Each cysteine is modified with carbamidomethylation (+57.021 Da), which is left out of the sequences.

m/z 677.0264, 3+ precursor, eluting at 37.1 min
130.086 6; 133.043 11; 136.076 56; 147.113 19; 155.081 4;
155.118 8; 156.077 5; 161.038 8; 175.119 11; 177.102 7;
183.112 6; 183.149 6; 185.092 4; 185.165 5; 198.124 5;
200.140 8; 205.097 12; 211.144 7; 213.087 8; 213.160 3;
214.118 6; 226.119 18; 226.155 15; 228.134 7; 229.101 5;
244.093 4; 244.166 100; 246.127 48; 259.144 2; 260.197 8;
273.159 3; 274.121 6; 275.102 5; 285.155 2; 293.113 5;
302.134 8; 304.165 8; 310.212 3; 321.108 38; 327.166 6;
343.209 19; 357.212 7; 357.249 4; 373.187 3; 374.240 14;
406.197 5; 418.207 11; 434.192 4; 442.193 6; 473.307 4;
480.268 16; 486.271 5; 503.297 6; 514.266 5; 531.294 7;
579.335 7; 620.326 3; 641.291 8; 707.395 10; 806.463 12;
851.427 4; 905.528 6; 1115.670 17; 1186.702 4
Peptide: CLPQTDQAPLVVQVHPAR (0.99)
Formula: C88H145N27O26S | Calculated monoisotopic mass: 2028.0575 Da | Share of listed intensity explained: 28% | Backbone bonds with an ion: 10 of 17 | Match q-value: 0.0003 | Source protein: Basement membrane-specific heparan sulfate proteoglycan core protein (HSPG2, F7DMY7) | Measured neutral mass: 2028.057 Da | Order taken from the database: C1-L2, P3-Q7, P9-L10, P16-A17
Assignments: 133.043: a1 | 175.119: y1 | 246.127: a2 | 274.121: b2 | 310.212: int(PLV) | 327.166: int(PQT) | 343.209: y3 | 442.193: int(PQTD) | 480.268: y4 | 579.335: y5 | 641.291: int(PQTDQA) | 707.395: y6 | 806.463: y7 | 905.528: y8 | 1115.670: y10 | 1186.702: y11

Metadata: Species: Equus caballus. The protease here was trypsin. Run on Q Exactive.